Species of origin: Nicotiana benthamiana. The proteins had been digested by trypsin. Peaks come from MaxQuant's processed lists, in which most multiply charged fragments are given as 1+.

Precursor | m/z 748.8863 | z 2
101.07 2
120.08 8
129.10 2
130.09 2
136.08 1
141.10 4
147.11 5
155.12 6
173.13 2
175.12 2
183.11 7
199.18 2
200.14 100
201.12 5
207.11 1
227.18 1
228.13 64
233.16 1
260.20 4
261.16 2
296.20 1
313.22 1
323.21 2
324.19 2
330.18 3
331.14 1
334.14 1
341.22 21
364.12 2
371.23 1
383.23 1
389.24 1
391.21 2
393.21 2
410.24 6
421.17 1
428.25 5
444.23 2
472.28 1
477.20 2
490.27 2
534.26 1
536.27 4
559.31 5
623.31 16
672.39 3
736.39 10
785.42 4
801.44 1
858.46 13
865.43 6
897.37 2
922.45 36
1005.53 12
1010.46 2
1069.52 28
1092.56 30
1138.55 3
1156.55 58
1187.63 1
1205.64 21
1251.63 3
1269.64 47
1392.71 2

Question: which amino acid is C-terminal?
Residue: lysine (K).

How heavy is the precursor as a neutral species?
Neutral mass: 1495.758 Da; formula: (m/z − 1.00728) × 2.

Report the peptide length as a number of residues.
13 residues.

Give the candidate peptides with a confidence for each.
#1 NILSFGEISM(ox)EIK: 99%

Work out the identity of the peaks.
y1 147.11, y2 260.20, y3 389.24, y4 536.27, y5 623.31, y6 736.39, y7 865.43, y8 922.45, y9 1069.52, y10 1156.55, y11 1269.64, b2 228.13, b3 341.22, b4 428.25, y1-18 129.10, y1-17 130.09, y3-18 371.23, y4-64 472.28, y5-64 559.31, y6-64 672.39, y7-64 801.44, y8-64 858.46, y9-64 1005.53, y10-64 1092.56, y10-18 1138.55, y11-64 1205.64, y11-18 1251.63, b3-18 323.21, b3-17 324.19, b4-18 410.24, a2 200.14, a3 313.22, internal-LS-28 173.13, internal-LS-18 183.11, internal-IL-28 199.18, internal-LS 201.12, internal-IL 227.18, internal-FGE 334.14, internal-SM(ox)E 364.12, internal-SFGE 421.17, internal-EISM(ox) 477.20, immonium F 120.08

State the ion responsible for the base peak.
m/z 200.14 is labelled a2, which refers to the first 2 residues (NI), charge 1+, minus CO.

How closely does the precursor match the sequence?
The calculated value is m/z 748.8869, and the resulting error is -0.8 ppm.

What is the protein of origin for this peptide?
Sister chromatid cohesion protein PDS5 homolog A isoform X1 (LOC107786305, A0AC58S6S0, Nicotiana tabacum), residues 832 to 844 (other genes whose proteins hold it: 1).